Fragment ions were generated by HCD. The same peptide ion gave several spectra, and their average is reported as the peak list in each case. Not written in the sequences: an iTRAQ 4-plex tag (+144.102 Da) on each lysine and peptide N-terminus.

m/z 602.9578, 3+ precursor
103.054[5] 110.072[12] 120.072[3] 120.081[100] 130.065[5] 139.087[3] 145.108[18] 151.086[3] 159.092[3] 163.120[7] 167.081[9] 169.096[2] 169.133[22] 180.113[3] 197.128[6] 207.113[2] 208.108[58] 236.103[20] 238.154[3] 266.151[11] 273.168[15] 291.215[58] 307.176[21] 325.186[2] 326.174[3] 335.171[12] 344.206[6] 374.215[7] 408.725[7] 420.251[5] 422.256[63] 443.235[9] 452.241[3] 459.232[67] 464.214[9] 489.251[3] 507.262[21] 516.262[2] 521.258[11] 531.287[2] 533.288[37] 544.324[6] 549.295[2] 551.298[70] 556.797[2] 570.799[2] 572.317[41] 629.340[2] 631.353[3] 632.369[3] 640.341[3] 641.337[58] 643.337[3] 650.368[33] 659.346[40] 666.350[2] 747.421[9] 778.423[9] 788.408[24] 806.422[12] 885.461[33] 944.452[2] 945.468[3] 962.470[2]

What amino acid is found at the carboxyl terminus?
K = lysine.

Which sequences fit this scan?
#1 QADLSFSS(ph)PVEMK 0.95

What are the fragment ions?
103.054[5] [none] 110.072[12] [none] 120.072[3] [none] 120.081[100] [imm(F)] 130.065[5] [none] 139.087[3] [none] 145.108[18] [cleaved tag] 151.086[3] [none] 159.092[3] [none] 163.120[7] [none] 167.081[9] [none] 169.096[2] [none] 169.133[22] [PV-CO internal] 180.113[3] [none] 197.128[6] [PV internal] 207.113[2] [none] 208.108[58] [none] 236.103[20] [none] 238.154[3] [none] 266.151[11] [none] 273.168[15] [b_1+] 291.215[58] [y_1+] 307.176[21] [none] 325.186[2] [none] 326.174[3] [PVE internal] 335.171[12] [none] 344.206[6] [b_2+] 374.215[7] [y_5++] 408.725[7] [y_6-H3PO4++] 420.251[5] [none] 422.256[63] [y_2+] 443.235[9] [none] 452.241[3] [y_7-H3PO4++] 459.232[67] [b_3+] 464.214[9] [none] 489.251[3] [none] 507.262[21] [none] 516.262[2] [none] 521.258[11] [none] 531.287[2] [none] 533.288[37] [y_3-H2O+] 544.324[6] [a_4+] 549.295[2] [none] 551.298[70] [y_3+] 556.797[2] [none] 570.799[2] [none] 572.317[41] [b_4+] 629.340[2] [none] 631.353[3] [a_5+] 632.369[3] [none] 640.341[3] [none] 641.337[58] [b_5-H2O+] 643.337[3] [none] 650.368[33] [y_4+] 659.346[40] [b_5+] 666.350[2] [none] 747.421[9] [y_5+] 778.423[9] [a_6+] 788.408[24] [b_6-H2O+] 806.422[12] [b_6+] 885.461[33] [none] 944.452[2] [none] 945.468[3] [none] 962.470[2] [b_8-H3PO4+]

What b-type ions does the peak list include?
b1, b2, b3, b4, b5 and b6.

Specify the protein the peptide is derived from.
Heterogeneous nuclear ribonucleoproteins C1/C2 (Hnrnpc, Q9Z204), residues 225 to 237.

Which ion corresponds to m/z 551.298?
m/z 551.298 corresponds to y_3+, i.e. the last 3 residues (EMK), charge 1+.

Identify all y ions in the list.
y1, y2, y3, y4 and y5.